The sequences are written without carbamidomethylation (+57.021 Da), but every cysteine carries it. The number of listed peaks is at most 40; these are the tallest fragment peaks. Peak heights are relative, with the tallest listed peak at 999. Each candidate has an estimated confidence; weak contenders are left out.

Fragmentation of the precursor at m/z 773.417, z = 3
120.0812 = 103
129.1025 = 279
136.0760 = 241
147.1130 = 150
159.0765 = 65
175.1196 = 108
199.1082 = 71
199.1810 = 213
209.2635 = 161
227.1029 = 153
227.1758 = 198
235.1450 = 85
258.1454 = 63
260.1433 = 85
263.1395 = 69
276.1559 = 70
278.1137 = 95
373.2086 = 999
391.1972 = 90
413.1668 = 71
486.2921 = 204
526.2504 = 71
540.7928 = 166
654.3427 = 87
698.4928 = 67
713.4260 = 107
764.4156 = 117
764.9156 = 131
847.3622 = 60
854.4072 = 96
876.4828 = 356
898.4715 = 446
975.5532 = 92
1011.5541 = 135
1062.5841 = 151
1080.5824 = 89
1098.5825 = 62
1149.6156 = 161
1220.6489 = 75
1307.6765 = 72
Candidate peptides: {"LLMKPDAELSASSVYNLLPEK": 0.99}
PTMs: none
Theoretical neutral mass: 2317.2239 Da
Measured neutral mass: 2317.229 Da
Residues the ladder does not order: M3-E8, N16-L17
What each peak is:
129.1025 → y1-H2O+
136.0760 → immonium Y
147.1130 → y1+
159.0765 → SA internal
199.1082 → PE-CO internal
199.1810 → a2+
227.1029 → PE internal
227.1758 → b2+
235.1450 → b4-NH3++
258.1454 → y2-H2O+
260.1433 → MK internal
263.1395 → VY internal
276.1559 → y2+
278.1137 → YN internal
373.2086 → y3+
391.1972 → YNL internal
413.1668 → PDAE internal
486.2921 → y4+
526.2504 → PDAEL internal
540.7928 → b10-H2O++
654.3427 → y12++
713.4260 → y6+
876.4828 → y7+
898.4715 → b8+
975.5532 → y8+
1011.5541 → b9+
1062.5841 → y9+
1080.5824 → b10-H2O+
1098.5825 → b10+
1149.6156 → y10+
1220.6489 → y11+
1307.6765 → y12+

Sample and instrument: Sample species: Homo sapiens. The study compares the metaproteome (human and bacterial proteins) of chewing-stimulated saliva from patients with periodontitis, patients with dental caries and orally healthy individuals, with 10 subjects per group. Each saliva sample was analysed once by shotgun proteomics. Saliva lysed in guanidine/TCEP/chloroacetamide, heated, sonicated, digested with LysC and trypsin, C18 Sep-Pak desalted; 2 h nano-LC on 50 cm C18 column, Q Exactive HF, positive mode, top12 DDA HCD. Recorded for this sample: material: stimulated saliva; extract: LysC and trypsin digest; method: nano-LC C18 reversed phase, Q Exactive HF, top12 DDA HCD. Peptide fragmentation: HCD.